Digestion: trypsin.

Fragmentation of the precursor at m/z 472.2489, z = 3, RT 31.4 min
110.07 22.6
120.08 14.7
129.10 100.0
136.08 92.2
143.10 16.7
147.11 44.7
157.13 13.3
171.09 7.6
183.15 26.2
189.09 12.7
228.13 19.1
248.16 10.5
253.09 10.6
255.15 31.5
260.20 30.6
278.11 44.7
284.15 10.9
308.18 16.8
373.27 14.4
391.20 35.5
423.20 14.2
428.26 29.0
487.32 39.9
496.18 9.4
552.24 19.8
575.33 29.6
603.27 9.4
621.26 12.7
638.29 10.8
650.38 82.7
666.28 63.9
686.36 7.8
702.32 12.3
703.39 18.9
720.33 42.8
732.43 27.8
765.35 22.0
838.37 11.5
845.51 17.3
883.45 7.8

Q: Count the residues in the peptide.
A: The peptide has 12 residues.

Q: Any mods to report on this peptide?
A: No, none to report.

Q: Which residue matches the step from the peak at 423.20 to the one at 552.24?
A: The observed gap, 129.04, agrees with the residue mass of glutamate (E), 129.04.

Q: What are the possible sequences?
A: GLHDENVYNLIK, 99%

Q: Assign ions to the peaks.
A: H immonium = 110.07 | y1-H2O = 129.10 | Y immonium = 136.08 | y2 = 260.20 | internal YNL = 391.20 | b4 = 423.20 | y4 = 487.32 | internal HDEN = 496.18 | b5 = 552.24 | a6 = 638.29 | y5 = 650.38 | b6 = 666.28 | y6-NH3 = 732.43 | b7 = 765.35

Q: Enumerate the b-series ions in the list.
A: b4, b5, b6 and b7.

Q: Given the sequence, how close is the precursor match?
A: Calculation gives m/z 472.2490, hence an error of -0.3 ppm.